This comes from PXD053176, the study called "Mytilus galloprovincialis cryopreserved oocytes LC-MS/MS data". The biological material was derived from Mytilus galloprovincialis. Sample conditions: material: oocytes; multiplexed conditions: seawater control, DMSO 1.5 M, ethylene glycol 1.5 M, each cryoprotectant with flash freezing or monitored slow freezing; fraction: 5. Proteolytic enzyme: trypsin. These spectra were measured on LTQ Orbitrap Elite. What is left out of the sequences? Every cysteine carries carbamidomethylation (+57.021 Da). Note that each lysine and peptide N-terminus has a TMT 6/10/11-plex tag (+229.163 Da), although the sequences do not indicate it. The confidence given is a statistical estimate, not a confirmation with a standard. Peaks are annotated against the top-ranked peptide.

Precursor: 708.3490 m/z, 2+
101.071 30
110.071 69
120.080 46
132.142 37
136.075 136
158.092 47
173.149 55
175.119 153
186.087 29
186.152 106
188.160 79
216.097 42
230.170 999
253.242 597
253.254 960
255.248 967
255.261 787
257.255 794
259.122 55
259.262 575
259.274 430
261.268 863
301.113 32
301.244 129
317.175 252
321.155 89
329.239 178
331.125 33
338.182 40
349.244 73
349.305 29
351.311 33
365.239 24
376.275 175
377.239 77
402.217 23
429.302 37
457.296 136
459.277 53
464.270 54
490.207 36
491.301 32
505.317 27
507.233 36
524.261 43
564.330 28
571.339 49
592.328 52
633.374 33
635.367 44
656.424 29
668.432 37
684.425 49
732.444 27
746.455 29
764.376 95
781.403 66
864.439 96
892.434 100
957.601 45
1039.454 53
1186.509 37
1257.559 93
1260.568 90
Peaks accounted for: 175.119 y1, 338.182 y2, 524.261 y3, 1039.454 y8, 377.239 b1, 464.270 b2, 592.328 b3, 764.376 b5, 892.434 b6, 158.092 y1-NH3, 321.155 y2-NH3, 507.233 y3-NH3, 349.244 a1, 564.330 a3, 864.439 a6, 101.071 Imm-Q, 120.080 Imm-F, 136.075 Imm-Y, 230.170 intact tag
ID: FSQDGQWYR
How sure: probable
Modified residues: only the fixed ones
Precursor error: +0.1 ppm
Bond coverage: 7 of 8
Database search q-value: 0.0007
Protein match: Staphylococcal nuclease domain-containing protein 1 (MGAL_10B092222A, A0A8B6CGD1)
Observed mass: 1414.683 Da